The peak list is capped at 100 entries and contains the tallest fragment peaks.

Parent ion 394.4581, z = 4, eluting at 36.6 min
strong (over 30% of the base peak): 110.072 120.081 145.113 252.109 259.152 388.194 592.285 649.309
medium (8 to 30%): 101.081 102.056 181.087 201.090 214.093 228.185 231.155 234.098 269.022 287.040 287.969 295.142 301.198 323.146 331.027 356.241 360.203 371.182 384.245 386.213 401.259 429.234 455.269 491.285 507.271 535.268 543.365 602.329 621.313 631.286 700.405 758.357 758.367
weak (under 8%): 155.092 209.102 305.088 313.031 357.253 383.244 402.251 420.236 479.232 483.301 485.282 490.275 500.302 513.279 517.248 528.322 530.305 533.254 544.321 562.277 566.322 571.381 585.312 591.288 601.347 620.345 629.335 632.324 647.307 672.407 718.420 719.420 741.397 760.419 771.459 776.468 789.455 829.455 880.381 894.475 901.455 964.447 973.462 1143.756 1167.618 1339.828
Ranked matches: {"(+144.10)-NEFGGHAVQK(+144.10)EA": 0.99}
Calculated monoisotopic mass: 1573.8092 Da | Mass error: -3.8 ppm | Share of listed intensity explained: 55% | Bonds covered: 8 of 11 | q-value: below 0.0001 | Observed mass: 1573.803 Da
Assignments: 491.29 [y3], 718.42 [y5], 789.46 [y6], 259.15 [b1], 388.19 [b2], 535.27 [b3], 592.29 [b4], 649.31 [b5], 201.09 [y2-H2O], 601.35 [y4-H2O], 602.33 [y4-NH3], 700.41 [y5-H2O], 771.46 [y6-H2O], 585.31 [y10-H2O²⁺], 517.25 [b3-H2O], 631.29 [b5-H2O], 231.16 [a1], 360.20 [a2], 507.27 [a3], 621.31 [a5], 209.10 [int HA], 252.11 [int GGH], 323.15 [int GGHA], 530.31 [int QK(+144.10)E], 102.06 [imm(E)], 110.07 [imm(H)], 120.08 [imm(F)]

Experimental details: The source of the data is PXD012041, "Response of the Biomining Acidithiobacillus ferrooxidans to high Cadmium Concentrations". The sample analysed here came from Acidithiobacillus ferrooxidans ATCC 53993. Conditions of this sample: strain: ATCC 53993; material: cells; itraq mix: control (114), adapted to 100 mM CdSO4 (115), 60 min shock in 75 mM CdSO4 (116). Proteins were cut into peptides with trypsin. The measurements were made on TripleTOF 5600.